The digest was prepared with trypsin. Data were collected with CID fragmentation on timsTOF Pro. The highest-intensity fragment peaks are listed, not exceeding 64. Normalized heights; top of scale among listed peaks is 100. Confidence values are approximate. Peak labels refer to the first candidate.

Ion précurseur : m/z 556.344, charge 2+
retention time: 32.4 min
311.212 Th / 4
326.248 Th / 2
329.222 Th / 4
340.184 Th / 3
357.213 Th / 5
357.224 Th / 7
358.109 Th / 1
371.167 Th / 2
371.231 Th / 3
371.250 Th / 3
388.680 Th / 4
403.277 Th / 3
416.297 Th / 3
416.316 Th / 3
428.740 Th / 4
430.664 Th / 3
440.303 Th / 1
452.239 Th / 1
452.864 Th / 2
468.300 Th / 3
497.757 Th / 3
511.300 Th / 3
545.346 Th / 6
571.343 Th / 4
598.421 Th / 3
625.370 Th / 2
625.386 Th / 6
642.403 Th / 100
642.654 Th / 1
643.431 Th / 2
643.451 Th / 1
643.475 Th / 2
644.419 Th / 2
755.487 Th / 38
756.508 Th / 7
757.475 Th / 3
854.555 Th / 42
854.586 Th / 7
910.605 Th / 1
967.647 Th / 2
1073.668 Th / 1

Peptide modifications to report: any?
No modification to report.

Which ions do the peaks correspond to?
416.297  y(3)+ +KLR
545.346  y(4)+ +E
642.403  y(5)+ +P
755.487  y(6)+ +L
854.555  y(7)+ +V
967.647  y(8)+ +I
357.213  b(4)+
625.370  y(5)-NH3+
329.222  a(4)+
326.248  int(IVL)
371.231  int(EKL)

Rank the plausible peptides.
GSIVLPEKLR
Assignment confidence: almost certain, 99%
Alternatives: n/a

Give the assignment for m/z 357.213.
m/z 357.213 is due to b(4)+, that is, the first 4 residues (GSIV), charge 1+.

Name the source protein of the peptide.
Alanine--tRNA ligase (ALATS, P36428), residues 668 to 677 (other genes whose proteins hold it: 4).

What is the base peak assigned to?
The peak at m/z 642.403 comes from y(5)+, that is, the last 5 residues (PEKLR), charge 1+.

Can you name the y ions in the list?
y3, y4, y5, y6, y7 and y8.